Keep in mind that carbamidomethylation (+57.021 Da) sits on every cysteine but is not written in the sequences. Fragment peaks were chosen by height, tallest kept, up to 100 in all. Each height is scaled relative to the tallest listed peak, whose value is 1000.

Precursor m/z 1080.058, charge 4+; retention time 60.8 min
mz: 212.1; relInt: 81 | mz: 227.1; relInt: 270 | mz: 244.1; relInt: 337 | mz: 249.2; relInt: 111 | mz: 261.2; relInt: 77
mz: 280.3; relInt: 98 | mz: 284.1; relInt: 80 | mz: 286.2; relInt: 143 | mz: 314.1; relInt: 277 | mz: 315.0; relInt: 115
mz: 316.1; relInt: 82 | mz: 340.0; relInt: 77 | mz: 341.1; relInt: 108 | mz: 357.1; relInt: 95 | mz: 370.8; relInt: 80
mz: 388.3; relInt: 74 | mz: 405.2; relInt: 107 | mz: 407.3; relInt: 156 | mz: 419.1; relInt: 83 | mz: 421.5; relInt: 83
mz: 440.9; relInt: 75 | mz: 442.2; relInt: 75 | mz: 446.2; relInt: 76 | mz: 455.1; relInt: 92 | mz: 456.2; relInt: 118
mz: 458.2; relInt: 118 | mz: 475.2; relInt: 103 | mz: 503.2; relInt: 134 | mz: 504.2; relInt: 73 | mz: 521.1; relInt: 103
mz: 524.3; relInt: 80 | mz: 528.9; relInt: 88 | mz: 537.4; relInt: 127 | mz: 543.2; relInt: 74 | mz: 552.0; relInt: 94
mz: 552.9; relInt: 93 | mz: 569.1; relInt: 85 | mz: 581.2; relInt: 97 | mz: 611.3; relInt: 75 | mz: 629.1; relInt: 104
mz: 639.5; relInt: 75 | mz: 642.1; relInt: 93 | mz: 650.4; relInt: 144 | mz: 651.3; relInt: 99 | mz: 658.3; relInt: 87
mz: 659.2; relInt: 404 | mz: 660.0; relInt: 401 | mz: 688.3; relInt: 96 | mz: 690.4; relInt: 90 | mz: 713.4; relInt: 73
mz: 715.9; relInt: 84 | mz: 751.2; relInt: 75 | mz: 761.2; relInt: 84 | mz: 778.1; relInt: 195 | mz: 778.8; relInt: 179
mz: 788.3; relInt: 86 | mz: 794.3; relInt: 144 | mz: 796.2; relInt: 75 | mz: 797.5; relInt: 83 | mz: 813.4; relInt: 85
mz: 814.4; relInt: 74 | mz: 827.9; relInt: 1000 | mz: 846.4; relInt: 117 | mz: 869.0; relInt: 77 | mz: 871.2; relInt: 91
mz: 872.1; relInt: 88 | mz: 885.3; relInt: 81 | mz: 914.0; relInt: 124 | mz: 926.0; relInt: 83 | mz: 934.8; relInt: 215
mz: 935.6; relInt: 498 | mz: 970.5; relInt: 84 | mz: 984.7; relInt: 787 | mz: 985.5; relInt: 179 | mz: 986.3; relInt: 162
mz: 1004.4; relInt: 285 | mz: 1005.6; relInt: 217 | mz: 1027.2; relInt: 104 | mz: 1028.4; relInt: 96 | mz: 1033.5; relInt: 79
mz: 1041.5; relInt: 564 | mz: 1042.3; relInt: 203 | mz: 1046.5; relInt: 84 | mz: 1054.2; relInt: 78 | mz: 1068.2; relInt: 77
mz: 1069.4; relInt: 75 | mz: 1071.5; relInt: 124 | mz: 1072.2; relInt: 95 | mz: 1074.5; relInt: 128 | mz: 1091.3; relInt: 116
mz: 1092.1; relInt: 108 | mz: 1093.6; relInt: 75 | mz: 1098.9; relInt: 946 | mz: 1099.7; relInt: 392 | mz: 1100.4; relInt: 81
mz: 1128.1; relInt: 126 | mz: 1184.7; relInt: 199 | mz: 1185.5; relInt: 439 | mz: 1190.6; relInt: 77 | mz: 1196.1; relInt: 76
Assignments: 827.9 is b15 2+, 1098.9 is b20 2+, 984.7 is b18 2+, 1041.5 is b19 2+, 659.2 is y11 2+, 244.1 is y2, 1004.4 is y8, 227.1 is y2-NH3, 1184.7 is b22 2+, 778.1 is b14 2+, 407.3 is y3, 794.3 is y6, 503.2 is y4-H2O or y8 2+, 1074.5 is y9-NH3, 521.1 is y4, 455.1 is b4, 871.2 is b16 2+, 715.9 is y12 2+, 797.5 is y13 2+, 421.5 is b8 2+, 261.2 is y4 2+
Peptide: VRQALTTALDRESIVSQVLDGDGEVAYIPESPLSWNYPK (confidence 0.99)
Formula: C192H302N50O63; Bond coverage: 17 of 38; Species: Bacillus subtilis; Precursor neutral mass: 4316.203 Da

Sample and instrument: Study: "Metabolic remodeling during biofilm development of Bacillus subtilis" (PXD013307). Species of origin: Bacillus subtilis subsp. subtilis NCIB 3610 = ATCC 6051 = DSM 10. Experimental condition: strain: NCIB 3610; material: pellicle biofilm cells; time: 28 h. Peptides were produced with trypsin as the protease. Fragmentation = HCD. Fragment tolerance: 0.5 m/z.